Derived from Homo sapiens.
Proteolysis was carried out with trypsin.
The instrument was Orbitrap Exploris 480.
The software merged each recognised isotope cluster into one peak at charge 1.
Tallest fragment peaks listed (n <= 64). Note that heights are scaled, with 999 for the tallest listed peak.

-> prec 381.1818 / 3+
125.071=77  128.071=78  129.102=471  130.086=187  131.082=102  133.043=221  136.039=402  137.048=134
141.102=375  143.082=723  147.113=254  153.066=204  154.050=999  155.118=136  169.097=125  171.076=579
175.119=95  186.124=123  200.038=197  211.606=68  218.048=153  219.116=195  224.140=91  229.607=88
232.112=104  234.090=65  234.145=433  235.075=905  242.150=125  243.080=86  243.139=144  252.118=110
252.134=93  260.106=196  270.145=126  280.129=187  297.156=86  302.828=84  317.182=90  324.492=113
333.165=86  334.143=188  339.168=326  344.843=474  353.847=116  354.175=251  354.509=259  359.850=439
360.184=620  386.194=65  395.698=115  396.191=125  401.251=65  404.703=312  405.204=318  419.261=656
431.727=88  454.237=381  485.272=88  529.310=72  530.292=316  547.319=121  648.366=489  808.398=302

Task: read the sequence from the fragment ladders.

Precursor at m/z 381.1818 and 3+, hence neutral mass 1140.524 Da.

y series, C-terminal end first, starting from the mass of water plus a proton (19.018):
y1 147.113: +128.095 = K
y2 234.145: +87.032 = S
y3 419.261: +185.116 = K(+57.02)
y4 547.319: +128.058 = Q
y5 648.366: +101.047 = T
y6 808.398: +160.032 = C(+57.02)
The last y ion falls 333.13 short of MH+, which corresponds to a gap (could be F + W, or M(+15.99) + W, in either order)

b ladder (N-terminus first), start = proton (1.007):
b2 235.075: +234.068 = a gap (could be M(+15.99) + S, in either order)
b3 334.143: +99.068 = V

So far the sequence reads <gap 234.068>VC[+57.0215]TQK[+57.0215]SK, with masses in place of the unread parts.

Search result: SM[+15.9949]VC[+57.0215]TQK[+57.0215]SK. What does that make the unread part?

SM[+15.9949] accounts for the 234.068 gap (calc. 234.067).
The peptide's calculated mass is 1140.527 Da.

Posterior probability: 90%
Assignments:
| m/z | ion |
|---|---|
| 129.102 | y(1)-H2O |
| 130.086 | y(1)-NH3 |
| 133.043 | immonium C(cam) |
| 147.113 | y(1) |
| 171.076 | b(2)-CH4SO |
| 234.145 | y(2) |
| 235.075 | b(2) |
| 270.145 | b(3)-CH4SO |
| 334.143 | b(3) |
| 359.850 | precursor-CH4SO+++ |
| 395.698 | y(6)-H2O++ |
| 396.191 | y(6)-NH3++ |
| 401.251 | y(3)-H2O |
| 404.703 | y(6)++ |
| 405.204 | y(6)++ iso1 |
| 419.261 | y(3) |
| 454.237 | y(7)++ |
| 529.310 | y(4)-H2O |
| 530.292 | y(4)-NH3 |
| 547.319 | y(4) |
| 648.366 | y(5) |
| 808.398 | y(6) |